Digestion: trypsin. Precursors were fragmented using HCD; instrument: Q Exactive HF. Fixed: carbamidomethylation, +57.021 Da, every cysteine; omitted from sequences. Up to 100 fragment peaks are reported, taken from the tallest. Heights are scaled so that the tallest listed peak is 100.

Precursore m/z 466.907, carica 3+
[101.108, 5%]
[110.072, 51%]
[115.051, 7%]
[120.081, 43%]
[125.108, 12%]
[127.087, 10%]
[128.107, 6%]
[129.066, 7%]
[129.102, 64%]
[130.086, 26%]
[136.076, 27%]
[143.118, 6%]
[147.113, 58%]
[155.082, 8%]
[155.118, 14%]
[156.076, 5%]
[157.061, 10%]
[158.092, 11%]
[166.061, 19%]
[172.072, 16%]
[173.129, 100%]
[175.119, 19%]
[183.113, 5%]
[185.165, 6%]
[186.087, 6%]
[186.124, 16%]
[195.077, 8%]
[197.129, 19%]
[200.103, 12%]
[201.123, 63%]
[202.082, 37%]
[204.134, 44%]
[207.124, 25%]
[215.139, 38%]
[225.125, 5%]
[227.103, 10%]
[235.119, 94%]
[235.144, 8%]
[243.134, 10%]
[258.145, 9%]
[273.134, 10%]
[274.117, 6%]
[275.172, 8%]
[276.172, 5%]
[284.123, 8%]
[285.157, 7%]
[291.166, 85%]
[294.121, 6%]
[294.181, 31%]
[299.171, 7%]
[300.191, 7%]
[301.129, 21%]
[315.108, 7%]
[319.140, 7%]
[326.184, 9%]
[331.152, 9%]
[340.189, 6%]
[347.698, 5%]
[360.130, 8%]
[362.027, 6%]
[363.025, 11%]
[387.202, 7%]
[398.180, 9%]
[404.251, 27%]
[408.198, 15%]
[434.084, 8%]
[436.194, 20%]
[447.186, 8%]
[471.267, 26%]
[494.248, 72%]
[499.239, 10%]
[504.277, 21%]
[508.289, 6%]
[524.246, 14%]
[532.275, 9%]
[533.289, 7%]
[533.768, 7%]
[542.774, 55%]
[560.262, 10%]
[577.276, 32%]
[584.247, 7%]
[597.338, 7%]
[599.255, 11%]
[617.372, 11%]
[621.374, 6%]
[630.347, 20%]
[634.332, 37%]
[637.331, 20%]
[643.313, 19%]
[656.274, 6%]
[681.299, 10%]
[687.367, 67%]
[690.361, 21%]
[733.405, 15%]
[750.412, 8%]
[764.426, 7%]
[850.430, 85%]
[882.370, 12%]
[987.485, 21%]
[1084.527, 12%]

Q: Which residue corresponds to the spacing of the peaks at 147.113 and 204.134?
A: The separation is 57.021, consistent with glycine (G) at residue mass 57.021.

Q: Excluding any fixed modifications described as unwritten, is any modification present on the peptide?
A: No, none to report.

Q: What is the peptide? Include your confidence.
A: LSNPHYGPEISGK (0.99)

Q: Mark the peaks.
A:
173.13  a2
235.12  int PH
291.17  y3
850.43  y8
494.25  y9^2+
687.37  y7
129.10  y1-H2O
201.12  b2
147.11  y1
542.77  y10^2+
110.07  immonium H
204.13  y2
215.14  int EI-CO
202.08  int SN
404.25  y4
136.08  immonium Y
130.09  y1-NH3
207.12  int PH-CO
301.13  int HY
987.49  y9
630.35  y6
436.19  int SNPH
643.31  y12^2+
186.12  y2-H2O
273.13  int HY-CO
681.30  int PHYGPE
127.09  int GP-CO
243.13  int EI
227.10  int PE
398.18  int PHY
258.15  y5-H2O^2+
155.08  int GP
284.12  int GPE
447.19  int YGPE
533.29  y5
533.77  y10-H2O^2+
340.19  int PEI
183.11  b2-H2O
225.13  int EI-H2O
101.11  immonium K

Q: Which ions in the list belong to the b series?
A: b2.